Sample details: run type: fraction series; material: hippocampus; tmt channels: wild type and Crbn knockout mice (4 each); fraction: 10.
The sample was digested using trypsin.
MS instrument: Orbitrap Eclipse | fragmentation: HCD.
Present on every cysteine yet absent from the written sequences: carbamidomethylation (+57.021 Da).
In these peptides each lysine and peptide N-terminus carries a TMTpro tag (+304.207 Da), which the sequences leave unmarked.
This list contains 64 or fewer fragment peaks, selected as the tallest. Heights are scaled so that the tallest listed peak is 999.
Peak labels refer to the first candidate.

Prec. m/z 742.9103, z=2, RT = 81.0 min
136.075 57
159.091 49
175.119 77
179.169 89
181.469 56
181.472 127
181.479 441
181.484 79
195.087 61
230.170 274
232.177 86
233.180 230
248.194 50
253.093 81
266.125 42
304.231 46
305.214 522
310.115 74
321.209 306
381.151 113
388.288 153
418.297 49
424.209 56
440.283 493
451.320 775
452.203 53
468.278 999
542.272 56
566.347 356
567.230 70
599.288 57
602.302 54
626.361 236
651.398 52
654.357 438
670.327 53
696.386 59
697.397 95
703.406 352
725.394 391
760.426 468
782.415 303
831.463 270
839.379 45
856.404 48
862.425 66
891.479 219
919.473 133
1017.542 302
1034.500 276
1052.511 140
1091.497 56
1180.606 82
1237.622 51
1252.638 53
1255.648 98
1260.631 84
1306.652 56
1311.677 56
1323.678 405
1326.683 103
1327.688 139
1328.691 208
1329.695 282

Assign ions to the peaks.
{"y1": 451.320, "y2": 566.347, "y3": 703.406, "y4": 760.426, "y5": 831.463, "y6": 1017.542, "b1": 468.278, "b2": 654.357, "b3": 725.394, "b4": 782.415, "b5": 919.473, "b6": 1034.500, "a1": 440.283, "a2": 626.361, "a3": 697.397, "a5": 891.479, "GH internal": 195.087, "HD internal": 253.093, "AGH internal": 266.125, "GHD internal": 310.115, "AGHD internal": 381.151, "WAGH internal": 452.203, "immonium Y": 136.075, "immonium W": 159.091, "tag ion": 305.214}

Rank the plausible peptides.
YWAGHDK
Chance of being right: 0.99

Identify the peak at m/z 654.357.
m/z 654.357 is due to b2, that is, the first 2 residues (YW), charge 1+.

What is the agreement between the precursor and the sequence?
Referenced to the computed m/z of 742.9107, the error is -0.6 ppm.

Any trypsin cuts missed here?
No missed cleavages.

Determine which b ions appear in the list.
b1, b2, b3, b4, b5 and b6.